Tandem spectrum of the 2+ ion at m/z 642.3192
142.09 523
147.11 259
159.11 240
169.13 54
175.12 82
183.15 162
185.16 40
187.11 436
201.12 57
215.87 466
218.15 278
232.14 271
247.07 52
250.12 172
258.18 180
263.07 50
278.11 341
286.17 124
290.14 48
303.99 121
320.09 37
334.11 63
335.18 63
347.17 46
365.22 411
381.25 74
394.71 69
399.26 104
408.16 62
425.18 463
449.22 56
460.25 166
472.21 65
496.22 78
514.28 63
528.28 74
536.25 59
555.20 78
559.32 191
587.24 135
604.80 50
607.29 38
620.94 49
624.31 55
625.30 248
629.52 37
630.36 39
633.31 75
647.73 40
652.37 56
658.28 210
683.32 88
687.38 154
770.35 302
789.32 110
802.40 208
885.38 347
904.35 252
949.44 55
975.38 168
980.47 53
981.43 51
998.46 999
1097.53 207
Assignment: K(cm)VLDSFSNGMK
How sure: 75%
Other candidates: nothing close
Interpreted peaks: y1 147.11, a1 159.11, a2 258.18, b2 286.17, y3 335.18, b3-H2O 381.25, b3 399.26, y4 449.22, b4 514.28, y5 536.25, precursor-H2O^2 633.31, y6 683.32, y7 770.35, y8 885.38, y9-H2O 980.47, y9-NH3 981.43, y9 998.46, y10 1097.53

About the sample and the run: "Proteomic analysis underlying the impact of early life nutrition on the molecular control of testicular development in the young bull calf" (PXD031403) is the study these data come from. Species: Bos taurus. Sample details: material: testes parenchyma. Digestion enzyme: trypsin. Instrument = Q Exactive; fragmentation = HCD.